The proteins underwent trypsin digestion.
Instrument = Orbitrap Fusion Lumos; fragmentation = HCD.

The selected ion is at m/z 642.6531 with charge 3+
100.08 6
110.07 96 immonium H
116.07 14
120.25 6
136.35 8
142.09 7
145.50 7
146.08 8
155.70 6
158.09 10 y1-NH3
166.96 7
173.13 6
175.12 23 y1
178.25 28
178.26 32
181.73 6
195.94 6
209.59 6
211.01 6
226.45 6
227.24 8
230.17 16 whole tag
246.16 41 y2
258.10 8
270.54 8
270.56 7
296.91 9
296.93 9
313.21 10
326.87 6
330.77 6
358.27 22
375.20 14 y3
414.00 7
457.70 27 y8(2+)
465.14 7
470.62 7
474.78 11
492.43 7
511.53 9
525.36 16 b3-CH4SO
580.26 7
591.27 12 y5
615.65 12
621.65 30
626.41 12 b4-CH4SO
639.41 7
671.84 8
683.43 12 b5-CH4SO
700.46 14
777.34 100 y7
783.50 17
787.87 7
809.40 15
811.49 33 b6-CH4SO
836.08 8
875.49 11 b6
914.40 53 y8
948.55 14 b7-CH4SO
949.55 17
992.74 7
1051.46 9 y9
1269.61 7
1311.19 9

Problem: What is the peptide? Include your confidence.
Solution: {"[TMT6plex]-M[Oxidation]VLTGQHHGESEEAR": "99%"}

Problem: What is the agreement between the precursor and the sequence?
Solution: With a calculated m/z of 642.6494, the error comes to +5.7 ppm.

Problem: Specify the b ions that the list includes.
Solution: b6.

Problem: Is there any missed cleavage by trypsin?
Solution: It has none.